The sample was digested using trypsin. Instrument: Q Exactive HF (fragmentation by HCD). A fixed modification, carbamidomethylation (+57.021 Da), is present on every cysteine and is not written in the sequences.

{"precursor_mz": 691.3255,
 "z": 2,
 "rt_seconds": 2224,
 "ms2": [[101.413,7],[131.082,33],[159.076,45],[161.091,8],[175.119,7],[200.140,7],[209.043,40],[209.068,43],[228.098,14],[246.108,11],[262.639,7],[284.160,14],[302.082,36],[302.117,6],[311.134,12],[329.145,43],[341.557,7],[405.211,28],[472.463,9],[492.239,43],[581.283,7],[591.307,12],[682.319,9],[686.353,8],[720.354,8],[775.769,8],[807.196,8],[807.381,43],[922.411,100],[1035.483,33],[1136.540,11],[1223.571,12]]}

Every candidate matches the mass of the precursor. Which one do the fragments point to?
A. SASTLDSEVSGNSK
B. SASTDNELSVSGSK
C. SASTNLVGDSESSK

SASTLDSEVSGNSK, choice A. The matched b and y ions number 11 for A, 5 for B and 5 for C.

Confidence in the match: confident, 99%
Peak annotations: 405.211 y4 | 492.239 y5 | 591.307 y6 | 720.354 y7 | 807.381 y8 | 922.411 y9 | 1035.483 y10 | 1136.540 y11 | 1223.571 y12 | 159.076 b2 | 246.108 b3 | 228.098 b3-18 | 329.145 b4-18 | 131.082 a2 | 682.319 parent-18(2+)